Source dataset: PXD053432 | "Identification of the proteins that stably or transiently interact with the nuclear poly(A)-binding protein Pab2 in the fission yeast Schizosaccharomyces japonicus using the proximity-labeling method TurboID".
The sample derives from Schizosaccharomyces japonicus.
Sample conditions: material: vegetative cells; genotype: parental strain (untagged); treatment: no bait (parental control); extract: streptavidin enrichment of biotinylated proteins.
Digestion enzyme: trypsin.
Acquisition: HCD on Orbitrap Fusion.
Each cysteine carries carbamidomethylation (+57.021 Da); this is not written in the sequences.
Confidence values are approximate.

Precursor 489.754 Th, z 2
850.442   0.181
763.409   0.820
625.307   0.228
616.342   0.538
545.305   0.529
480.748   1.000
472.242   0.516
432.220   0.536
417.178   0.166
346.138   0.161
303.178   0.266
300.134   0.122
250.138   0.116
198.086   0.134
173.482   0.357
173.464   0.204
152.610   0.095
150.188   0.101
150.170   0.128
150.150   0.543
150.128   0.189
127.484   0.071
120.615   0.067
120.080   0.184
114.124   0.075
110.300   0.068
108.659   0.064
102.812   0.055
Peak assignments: 303.18: y3; 432.22: y4; 545.31: y5; 616.34: y6; 763.41: y7; 850.44: y8; 198.09: b2-H2O; 346.14: b3-NH3; 417.18: b4-NH3; 480.75: prec-H2O^2+; 120.08: immonium F
Peptide: QSFALEAGR
Confidence: near certain, 99%
Mods: none
Formula: C42H67N13O14
Bonds covered: 6 of 8
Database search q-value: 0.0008
From protein: ATP-dependent 6-phosphofructokinase (pfk1, B6JW37)
Protein positions: 798-806
Organism: Schizosaccharomyces japonicus
Precursor neutral mass: 977.493 Da
Residues the ladder does not order: A7-R9